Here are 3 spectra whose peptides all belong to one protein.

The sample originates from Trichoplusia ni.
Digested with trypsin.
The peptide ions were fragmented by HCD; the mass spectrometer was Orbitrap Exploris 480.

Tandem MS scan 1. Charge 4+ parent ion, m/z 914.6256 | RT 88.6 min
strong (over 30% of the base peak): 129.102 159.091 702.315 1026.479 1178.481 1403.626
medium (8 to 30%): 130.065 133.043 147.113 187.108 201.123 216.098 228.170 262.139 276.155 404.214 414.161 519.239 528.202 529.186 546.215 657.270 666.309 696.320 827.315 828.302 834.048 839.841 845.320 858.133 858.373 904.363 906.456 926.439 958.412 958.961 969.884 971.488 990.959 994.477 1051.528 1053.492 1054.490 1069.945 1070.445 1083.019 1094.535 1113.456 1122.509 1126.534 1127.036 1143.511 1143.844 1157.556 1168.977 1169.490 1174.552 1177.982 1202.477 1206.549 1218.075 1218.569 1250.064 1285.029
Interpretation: QSSQDPDSLEDVESSLMEC[+57.0215]DPHDKMEFNEEK (90%)
Interpreted peaks:
129.102 y1-H2O
133.043 imm. C(cam)
147.113 y1
216.098 b2
276.155 y2
414.161 b4-NH3
519.239 y4
528.202 b5-H2O
529.186 b5-NH3
546.215 b5
657.270 int(PDSLED)
666.309 y5
702.315 y11^2
827.315 b8-H2O
828.302 b8-NH3
839.841 y13^2
845.320 b8
904.363 y14^2
958.412 b9
969.884 y15^2
1054.490 y8
1069.945 y17^2
1070.445 y17^2+i
1113.456 y18^2
1168.977 y19-H2O^2
1177.982 y19^2
1178.481 y19^2+i
1202.477 b11
1285.029 y21^2
1403.626 y11

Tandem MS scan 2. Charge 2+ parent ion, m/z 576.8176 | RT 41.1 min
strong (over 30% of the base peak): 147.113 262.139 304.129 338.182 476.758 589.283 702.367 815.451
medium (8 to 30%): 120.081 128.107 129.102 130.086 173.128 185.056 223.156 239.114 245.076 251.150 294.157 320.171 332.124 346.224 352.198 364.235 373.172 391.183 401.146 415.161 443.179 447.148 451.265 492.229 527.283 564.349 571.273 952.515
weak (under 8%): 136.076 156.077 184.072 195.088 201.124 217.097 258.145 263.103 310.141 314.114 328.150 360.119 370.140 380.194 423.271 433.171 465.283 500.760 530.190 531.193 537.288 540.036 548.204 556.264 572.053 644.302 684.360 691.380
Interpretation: VTHLLPTEDK (99%)
Interpreted peaks:
129.102 y1-H2O
130.086 y1-NH3
147.113 y1
173.128 a2
201.124 b2
223.156 int(HL-CO)
239.114 int(TH)
245.076 int(ED)
251.150 int(HL)
262.139 y2
310.141 int(PTE-H2O)
320.171 b3-H2O
328.150 int(PTE)
338.182 b3
352.198 int(THL)
364.235 int(HLL)
373.172 y3-H2O
391.183 y3
423.271 a4
443.179 int(PTED)
451.265 b4
465.283 int(THLL)
476.758 y8^2
492.229 y4
527.283 y9^2
564.349 b5
571.273 y5-H2O
589.283 y5
684.360 y6-H2O
702.367 y6
815.451 y7
952.515 y8

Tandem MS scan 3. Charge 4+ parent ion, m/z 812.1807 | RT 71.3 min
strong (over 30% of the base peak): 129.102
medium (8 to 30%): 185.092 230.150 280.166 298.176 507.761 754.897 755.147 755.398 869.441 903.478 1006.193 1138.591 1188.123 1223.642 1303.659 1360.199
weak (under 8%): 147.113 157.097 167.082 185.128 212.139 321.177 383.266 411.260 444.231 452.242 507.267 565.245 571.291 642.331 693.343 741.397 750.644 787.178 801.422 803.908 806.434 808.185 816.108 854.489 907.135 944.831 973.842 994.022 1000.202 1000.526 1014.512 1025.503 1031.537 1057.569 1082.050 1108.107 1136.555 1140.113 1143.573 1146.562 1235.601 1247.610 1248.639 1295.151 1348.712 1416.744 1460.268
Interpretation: TKPSLIC[+57.0215]AVIITRTNTTQTDQPIKEDSSK (99%)
Interpreted peaks:
129.102 y1-H2O
147.113 y1
157.097 int(PS-CO)
167.082 int(PS-H2O)
185.092 int(PS)
212.139 b2-H2O
230.150 b2
280.166 int(PSL-H2O)
298.176 int(PSL)
321.177 y3
411.260 int(PSLI)
444.231 int(IC[+57.0215]AV)
452.242 y8^2
507.267 y9-H2O^2
507.761 y9-NH3^2
565.245 y5
571.291 int(PSLIC[+57.0215])
642.331 int(PSLIC[+57.0215]A)
693.343 y6
754.897 y27^4
755.147 y27^4+i
755.398 y27^4+2i
869.441 y23^3
903.478 y8
907.135 y24^3
944.831 y25^3
973.842 y26^3
1006.193 y27^3
1014.512 y9-NH3
1025.503 y18^2
1031.537 y9
1082.050 y19^2
1138.591 y20^2
1146.562 y10
1188.123 y21^2
1223.642 y22^2
1247.610 y11
1295.151 y23-NH3^2
1303.659 y23^2
1360.199 y24^2
1416.744 y25^2
1460.268 y26^2

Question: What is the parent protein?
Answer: LOW QUALITY PROTEIN: baculoviral IAP repeat-containing protein 6-like (LOC113492500, A0A7E5VBV7).